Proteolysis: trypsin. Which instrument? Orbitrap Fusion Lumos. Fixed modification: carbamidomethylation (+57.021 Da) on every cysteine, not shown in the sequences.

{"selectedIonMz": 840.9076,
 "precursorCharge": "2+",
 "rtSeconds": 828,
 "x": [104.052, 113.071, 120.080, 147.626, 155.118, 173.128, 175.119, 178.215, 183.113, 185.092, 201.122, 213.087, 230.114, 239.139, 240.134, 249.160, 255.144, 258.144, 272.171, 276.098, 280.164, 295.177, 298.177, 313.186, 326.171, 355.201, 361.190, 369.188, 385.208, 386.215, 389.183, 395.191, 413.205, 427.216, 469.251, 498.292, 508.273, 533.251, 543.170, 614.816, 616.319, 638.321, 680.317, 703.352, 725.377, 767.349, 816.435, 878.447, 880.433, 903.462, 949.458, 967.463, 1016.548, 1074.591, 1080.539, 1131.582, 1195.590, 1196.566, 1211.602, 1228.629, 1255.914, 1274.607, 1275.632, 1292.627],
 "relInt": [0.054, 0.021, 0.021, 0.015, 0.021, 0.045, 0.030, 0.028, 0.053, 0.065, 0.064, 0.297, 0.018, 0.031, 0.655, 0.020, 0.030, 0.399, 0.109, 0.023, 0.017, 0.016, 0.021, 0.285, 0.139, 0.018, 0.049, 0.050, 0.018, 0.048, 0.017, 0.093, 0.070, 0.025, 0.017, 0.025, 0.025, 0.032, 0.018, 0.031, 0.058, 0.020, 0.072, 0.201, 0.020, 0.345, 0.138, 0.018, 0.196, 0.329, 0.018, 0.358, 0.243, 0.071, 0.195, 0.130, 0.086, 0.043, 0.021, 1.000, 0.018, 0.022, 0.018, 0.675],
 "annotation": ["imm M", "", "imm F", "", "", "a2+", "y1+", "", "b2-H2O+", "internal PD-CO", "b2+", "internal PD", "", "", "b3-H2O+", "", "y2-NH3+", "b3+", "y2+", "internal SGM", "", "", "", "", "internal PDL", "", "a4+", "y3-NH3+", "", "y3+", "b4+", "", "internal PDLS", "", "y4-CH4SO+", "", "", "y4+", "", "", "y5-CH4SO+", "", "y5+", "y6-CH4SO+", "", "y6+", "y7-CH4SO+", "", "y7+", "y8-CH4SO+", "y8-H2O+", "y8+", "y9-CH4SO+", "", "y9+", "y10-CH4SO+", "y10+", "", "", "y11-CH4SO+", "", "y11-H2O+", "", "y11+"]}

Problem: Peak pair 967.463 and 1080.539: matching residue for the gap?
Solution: The gap comes to 113.076. The residue that fits is leucine or isoleucine (L/I), residue mass 113.084.

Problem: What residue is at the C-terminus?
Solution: Arginine, symbol R.

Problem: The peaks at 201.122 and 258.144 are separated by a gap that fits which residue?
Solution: The observed gap, 57.022, agrees with the residue mass of glycine (G), 57.021.

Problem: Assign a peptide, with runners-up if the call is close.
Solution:
#1 LSGMPDLSLSFM(ox)NPR (prob. 0.99)

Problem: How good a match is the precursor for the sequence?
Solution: The deviation from the calculated m/z of 840.9078 is -0.3 ppm.

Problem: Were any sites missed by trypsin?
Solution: No missed sites.